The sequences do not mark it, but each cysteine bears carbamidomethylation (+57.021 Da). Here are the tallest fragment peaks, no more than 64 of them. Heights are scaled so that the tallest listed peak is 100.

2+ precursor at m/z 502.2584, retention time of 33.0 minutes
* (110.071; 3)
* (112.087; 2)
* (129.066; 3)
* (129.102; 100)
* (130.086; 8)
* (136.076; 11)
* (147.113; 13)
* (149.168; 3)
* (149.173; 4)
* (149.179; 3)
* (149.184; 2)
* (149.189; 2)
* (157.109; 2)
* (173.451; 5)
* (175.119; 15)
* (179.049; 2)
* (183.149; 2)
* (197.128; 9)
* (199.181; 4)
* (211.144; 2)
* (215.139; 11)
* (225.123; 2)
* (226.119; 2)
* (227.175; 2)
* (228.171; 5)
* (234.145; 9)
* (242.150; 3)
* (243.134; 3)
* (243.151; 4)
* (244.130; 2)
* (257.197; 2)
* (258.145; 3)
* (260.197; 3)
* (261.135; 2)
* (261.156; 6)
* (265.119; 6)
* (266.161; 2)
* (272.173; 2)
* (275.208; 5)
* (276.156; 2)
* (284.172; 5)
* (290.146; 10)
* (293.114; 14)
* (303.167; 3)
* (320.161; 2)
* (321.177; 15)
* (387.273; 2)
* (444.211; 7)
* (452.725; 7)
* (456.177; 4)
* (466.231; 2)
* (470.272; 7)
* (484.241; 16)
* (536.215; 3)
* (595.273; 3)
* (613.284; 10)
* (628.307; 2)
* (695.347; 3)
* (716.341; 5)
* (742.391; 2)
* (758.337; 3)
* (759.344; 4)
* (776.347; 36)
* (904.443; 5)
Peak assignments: 147.11 y1 +K; 234.15 y2 +S; 321.18 y3 +S; 484.24 y4 +Y; 613.28 y5 +E; 776.35 y6 +Y; 904.44 y7 +K; 452.73 y7(2+); 228.17 b2 +VK; 129.10 y1-18; 130.09 y1-17; 303.17 y3-18; 466.23 y4-18; 595.27 y5-18; 758.34 y6-18; 444.21 y7-17(2+); 211.14 b2-17; 456.18 internal YEY; 136.08 Y immonium
Assignment: VKYEYSSK
Chance of being right: 99%
PTMs: none
Chemical formula: C46H70N10O15
Theoretical neutral mass: 1002.5022 Da
Precursor error: +0.0 ppm
Share of listed intensity explained: 58%
Backbone bonds with an ion: 7 of 7
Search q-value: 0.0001
Source protein: TonB-dependent receptor plug domain protein (HMPREF0397_0113, D5RA78)
Residues: 384-391
Neutral mass: 1002.502 Da
Residues whose order the peaks leave open: none

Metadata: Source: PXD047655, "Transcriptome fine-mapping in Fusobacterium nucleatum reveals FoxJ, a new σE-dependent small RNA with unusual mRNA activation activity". Species sampled: Fusobacterium nucleatum subsp. nucleatum ATCC 23726. Conditions of this sample: strain: ATCC 23726; material: cells; genome: NZ_CP028109.1. Digestion enzyme: trypsin. Data were collected with HCD fragmentation on Orbitrap Fusion.